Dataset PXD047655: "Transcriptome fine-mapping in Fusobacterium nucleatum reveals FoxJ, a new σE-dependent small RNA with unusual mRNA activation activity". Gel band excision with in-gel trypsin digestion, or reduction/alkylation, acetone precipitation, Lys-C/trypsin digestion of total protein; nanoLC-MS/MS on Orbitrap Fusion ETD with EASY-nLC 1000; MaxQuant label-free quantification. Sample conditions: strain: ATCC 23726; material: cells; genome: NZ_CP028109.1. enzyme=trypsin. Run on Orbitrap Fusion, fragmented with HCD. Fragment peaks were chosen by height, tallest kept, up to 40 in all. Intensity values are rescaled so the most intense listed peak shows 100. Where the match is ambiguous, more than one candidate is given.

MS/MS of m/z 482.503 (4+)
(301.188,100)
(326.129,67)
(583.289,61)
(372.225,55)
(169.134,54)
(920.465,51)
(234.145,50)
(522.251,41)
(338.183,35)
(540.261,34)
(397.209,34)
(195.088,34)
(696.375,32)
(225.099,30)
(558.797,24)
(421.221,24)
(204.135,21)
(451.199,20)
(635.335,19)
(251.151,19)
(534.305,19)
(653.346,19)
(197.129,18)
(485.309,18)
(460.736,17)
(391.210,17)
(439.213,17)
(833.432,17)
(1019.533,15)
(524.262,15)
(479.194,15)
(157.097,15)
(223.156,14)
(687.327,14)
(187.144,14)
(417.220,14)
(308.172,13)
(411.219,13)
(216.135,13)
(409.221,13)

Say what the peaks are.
{"234.145": "y2 +SK", "397.209": "y3 +Y", "583.289": "y4 +W", "696.375": "y5 +I", "833.432": "y6 +H", "417.220": "y6++", "920.465": "y7 +S", "460.736": "y7++", "1019.533": "y8 +V", "558.797": "y9++ +P", "326.129": "b3 +MGH", "439.213": "b4 +I", "540.261": "b5 +T", "653.346": "b6 +L", "411.219": "b12+++", "216.135": "y2-H2O", "522.251": "b5-H2O", "635.335": "b6-H2O", "169.134": "PV-CO internal", "195.088": "GH internal", "197.129": "PV internal", "223.156": "HI-CO internal", "225.099": "SH internal", "251.151": "HI internal", "308.172": "GHI internal", "338.183": "SHI internal", "409.221": "GHIT internal", "421.221": "PVSH internal", "524.262": "SHIW internal", "534.305": "PVSHI internal"}

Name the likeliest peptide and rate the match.
  MGHITLASPVSHIWYSK - 99%

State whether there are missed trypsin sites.
Count: 0.

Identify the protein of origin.
DNA-directed RNA polymerase subunit beta' (rpoC, Q8RHI7), residues 91 to 107.

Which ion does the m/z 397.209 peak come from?
The ion y3 accounts for m/z 397.209: the last 3 residues (YSK), charge 1+.

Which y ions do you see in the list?
y2, y3, y4, y5, y6, y7, y8 and y9.